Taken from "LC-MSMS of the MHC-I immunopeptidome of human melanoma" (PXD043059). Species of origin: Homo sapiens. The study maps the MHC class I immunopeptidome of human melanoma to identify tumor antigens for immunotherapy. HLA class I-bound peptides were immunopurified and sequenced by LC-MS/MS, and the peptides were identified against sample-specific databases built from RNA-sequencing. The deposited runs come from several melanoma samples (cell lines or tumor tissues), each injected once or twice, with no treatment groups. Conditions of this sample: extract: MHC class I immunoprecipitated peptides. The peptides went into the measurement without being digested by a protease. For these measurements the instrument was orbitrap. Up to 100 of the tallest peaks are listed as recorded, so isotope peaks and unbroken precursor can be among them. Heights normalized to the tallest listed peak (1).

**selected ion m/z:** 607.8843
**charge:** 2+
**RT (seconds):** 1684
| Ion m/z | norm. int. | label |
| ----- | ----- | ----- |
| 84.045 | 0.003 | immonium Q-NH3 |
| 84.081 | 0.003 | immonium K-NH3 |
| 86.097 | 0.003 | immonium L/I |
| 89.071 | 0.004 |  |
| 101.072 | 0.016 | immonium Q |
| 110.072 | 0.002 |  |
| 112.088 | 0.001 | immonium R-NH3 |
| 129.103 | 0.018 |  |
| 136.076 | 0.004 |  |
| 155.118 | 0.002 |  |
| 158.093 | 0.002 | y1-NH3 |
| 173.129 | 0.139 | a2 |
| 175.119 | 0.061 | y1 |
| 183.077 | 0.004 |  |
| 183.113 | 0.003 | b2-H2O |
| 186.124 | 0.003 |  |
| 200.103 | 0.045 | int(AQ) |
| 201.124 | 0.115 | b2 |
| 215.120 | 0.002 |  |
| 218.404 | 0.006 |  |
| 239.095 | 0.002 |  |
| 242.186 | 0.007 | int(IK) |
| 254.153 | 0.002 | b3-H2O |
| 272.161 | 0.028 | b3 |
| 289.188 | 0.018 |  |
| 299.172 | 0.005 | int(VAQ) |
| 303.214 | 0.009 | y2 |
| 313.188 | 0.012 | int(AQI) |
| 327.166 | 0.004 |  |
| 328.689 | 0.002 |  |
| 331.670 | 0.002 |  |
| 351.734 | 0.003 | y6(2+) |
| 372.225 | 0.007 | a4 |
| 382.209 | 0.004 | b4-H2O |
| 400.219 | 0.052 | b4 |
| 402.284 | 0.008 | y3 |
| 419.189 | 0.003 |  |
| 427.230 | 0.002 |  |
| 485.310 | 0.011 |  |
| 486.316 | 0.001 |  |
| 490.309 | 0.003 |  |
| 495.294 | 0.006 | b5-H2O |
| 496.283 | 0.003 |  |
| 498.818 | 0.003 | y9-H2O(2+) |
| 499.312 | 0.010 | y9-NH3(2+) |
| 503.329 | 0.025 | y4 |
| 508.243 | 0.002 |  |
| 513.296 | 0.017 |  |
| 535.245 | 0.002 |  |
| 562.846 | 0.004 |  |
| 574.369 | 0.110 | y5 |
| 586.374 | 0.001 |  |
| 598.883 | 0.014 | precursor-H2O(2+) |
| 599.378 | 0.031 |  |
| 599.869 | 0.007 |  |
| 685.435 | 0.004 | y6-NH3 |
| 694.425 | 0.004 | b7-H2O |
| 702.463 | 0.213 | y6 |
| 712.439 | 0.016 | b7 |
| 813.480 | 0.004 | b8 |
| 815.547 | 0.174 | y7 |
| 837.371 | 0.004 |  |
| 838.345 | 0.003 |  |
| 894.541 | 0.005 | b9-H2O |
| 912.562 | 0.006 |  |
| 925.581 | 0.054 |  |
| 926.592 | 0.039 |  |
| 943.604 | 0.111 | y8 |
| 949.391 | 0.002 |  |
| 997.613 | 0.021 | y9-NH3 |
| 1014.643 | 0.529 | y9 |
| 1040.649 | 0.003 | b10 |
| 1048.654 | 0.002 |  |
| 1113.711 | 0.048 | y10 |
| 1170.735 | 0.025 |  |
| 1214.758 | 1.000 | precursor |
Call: TVAQIKATVKR
ID confidence: 0.99
Modified residues: none; Precursor error: +2.8 ppm; Explained intensity: 91%; Protein: BPTF-associated chromatin complex component 1 (BACC1, Q8IXM2); Residues: 72-82; Residues the ladder does not order: none